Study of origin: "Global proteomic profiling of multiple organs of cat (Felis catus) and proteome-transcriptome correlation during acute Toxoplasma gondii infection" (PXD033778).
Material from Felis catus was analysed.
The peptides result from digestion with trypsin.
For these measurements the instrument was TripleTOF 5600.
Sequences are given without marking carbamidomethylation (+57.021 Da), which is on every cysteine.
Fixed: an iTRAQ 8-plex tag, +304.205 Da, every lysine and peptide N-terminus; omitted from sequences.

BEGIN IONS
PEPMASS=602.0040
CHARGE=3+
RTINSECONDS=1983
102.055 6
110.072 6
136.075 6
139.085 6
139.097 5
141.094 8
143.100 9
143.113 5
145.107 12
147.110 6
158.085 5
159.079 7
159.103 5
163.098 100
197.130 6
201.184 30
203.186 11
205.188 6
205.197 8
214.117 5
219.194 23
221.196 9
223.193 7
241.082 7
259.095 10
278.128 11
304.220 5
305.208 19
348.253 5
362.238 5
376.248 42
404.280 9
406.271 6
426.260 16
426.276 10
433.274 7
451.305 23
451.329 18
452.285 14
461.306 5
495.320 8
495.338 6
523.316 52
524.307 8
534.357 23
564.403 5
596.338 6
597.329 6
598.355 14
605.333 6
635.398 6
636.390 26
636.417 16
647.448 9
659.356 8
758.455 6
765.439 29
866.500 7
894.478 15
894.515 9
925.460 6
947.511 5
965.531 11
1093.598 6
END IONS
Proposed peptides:
1. AFLEEAQIM(ox)K (prob. 0.99)
Calculated mass: 1803.0062 Da
Error: -8.9 ppm
Intensity explained: 31%
Cleavages seen: 8 of 9
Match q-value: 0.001
Taxon: Felis catus
Neutral mass: 1802.990 Da
Order taken from the database: M9-K10
Annotation:
  102.055 immonium E
  348.253 a1
  376.248 b1
  495.320 a2
  523.316 b2
  534.357 y2-CH4SO
  596.338 prec-NH3 3+
  598.355 y2
  636.390 b3
  765.439 b4
  894.478 b5
  947.511 b6-H2O
  965.531 b6
  1093.598 b7